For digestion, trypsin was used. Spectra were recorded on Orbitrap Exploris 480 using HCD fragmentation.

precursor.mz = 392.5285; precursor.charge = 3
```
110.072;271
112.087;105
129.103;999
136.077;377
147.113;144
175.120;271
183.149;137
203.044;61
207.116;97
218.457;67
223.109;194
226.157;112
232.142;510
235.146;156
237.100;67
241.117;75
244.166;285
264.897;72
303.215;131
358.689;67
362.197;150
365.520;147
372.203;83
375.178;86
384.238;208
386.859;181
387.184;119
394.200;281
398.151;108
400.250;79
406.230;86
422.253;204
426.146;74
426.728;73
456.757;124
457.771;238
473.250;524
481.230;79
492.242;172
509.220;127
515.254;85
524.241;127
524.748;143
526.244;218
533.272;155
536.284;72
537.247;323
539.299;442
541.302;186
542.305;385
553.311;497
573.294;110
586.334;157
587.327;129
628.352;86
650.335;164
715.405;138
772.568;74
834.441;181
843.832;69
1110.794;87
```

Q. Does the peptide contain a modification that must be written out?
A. Yep: oxidation on M7.

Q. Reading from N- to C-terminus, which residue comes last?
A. R, that is, arginine.

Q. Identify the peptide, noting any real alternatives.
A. KMEHLTM(+15.99)NR - 0.99

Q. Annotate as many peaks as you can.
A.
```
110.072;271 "imm(H)"
112.087;105 "imm(R-NH3)"
129.103;999 "unknown"
136.077;377 "unknown"
147.113;144 "unknown"
175.120;271 "y_1"
183.149;137 "unknown"
203.044;61 "unknown"
207.116;97 "unknown"
218.457;67 "unknown"
223.109;194 "unknown"
226.157;112 "unknown"
232.142;510 "unknown"
235.146;156 "unknown"
237.100;67 "unknown"
241.117;75 "unknown"
244.166;285 "unknown"
264.897;72 "unknown"
303.215;131 "unknown"
358.689;67 "unknown"
362.197;150 "y_6-CH4SO(2+)"
365.520;147 "unknown"
372.203;83 "y_3-CH4SO"
375.178;86 "unknown"
384.238;208 "unknown"
386.859;181 "unknown"
387.184;119 "unknown"
394.200;281 "y_6(2+)"
398.151;108 "unknown"
400.250;79 "unknown"
406.230;86 "unknown"
422.253;204 "unknown"
426.146;74 "unknown"
426.728;73 "unknown"
456.757;124 "unknown"
457.771;238 "unknown"
473.250;524 "y_4-CH4SO"
481.230;79 "unknown"
492.242;172 "y_8-CH4SO(2+)"
509.220;127 "b_4-NH3"
515.254;85 "unknown"
524.241;127 "y_8(2+)"
524.748;143 "y_8(2+)+i"
526.244;218 "b_4"
533.272;155 "unknown"
536.284;72 "unknown"
537.247;323 "y_4"
539.299;442 "unknown"
541.302;186 "unknown"
542.305;385 "unknown"
553.311;497 "unknown"
573.294;110 "unknown"
586.334;157 "y_5-CH4SO"
587.327;129 "unknown"
628.352;86 "unknown"
650.335;164 "y_5"
715.405;138 "unknown"
772.568;74 "unknown"
834.441;181 "unknown"
843.832;69 "unknown"
1110.794;87 "unknown"
```

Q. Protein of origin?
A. Uncharacterized protein (DEACI_0353, A0A8S0W4J8), residues 130 to 138.

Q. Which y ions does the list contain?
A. y1, y4, y5, y6 and y8.